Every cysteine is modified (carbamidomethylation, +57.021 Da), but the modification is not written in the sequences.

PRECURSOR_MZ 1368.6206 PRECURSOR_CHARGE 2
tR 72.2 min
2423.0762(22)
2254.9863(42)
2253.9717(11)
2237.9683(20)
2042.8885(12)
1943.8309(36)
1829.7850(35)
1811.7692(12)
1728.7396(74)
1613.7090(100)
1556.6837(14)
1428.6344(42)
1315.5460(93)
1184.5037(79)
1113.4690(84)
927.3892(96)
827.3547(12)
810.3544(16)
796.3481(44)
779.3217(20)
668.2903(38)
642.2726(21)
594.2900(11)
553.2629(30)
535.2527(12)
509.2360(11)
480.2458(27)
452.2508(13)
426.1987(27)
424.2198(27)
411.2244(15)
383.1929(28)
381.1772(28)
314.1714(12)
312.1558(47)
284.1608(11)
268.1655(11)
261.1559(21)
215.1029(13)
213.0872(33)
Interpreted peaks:
| m/z | ion |
|---|---|
| 261.16 | y2 |
| 424.22 | y3 |
| 553.26 | y4 |
| 668.29 | y5 |
| 796.35 | y6 |
| 927.39 | y7 |
| 1113.47 | y8 |
| 1184.50 | y9 |
| 1315.55 | y10 |
| 1428.63 | y11 |
| 1556.68 | y12 |
| 1613.71 | y13 |
| 1728.74 | y14 |
| 1829.79 | y15 |
| 1943.83 | y16 |
| 2042.89 | y17 |
| 2254.99 | y19 |
| 2423.08 | y21 |
| 215.10 | b2 |
| 314.17 | b3 |
| 411.22 | b4 |
| 535.25 | y4-H2O |
| 779.32 | y6-NH3 |
| 1811.77 | y15-H2O |
| 2237.97 | y19-NH3 |
| 213.09 | int PD |
| 268.17 | int VPA |
| 312.16 | int DVP |
| 381.18 | int PAPD |
| 383.19 | int DVPA |
| 426.20 | int PDVN |
| 480.25 | int PAPDV |
| 594.29 | int PAPDVN |
| 642.27 | int PDVNTN(deam) |
Best hit: VDVPAPDVNTN(deam)GQIMAWMQDEYNK
Confidence: firm, 99%
Monoisotopic mass: 2735.2207 Da
Matched intensity: 94%
Bond coverage: 20 of 23
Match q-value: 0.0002
Order taken from the database: V1-D2, P6-D7, N23-K24

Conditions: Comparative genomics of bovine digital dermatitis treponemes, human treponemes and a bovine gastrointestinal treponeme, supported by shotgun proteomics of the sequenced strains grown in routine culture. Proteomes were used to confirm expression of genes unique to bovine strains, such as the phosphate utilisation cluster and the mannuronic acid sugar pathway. Conditions of this sample: organism: Treponema phagedenis; material: cell pellet. Proteolytic enzyme: trypsin. Analysis was carried out on Q Exactive.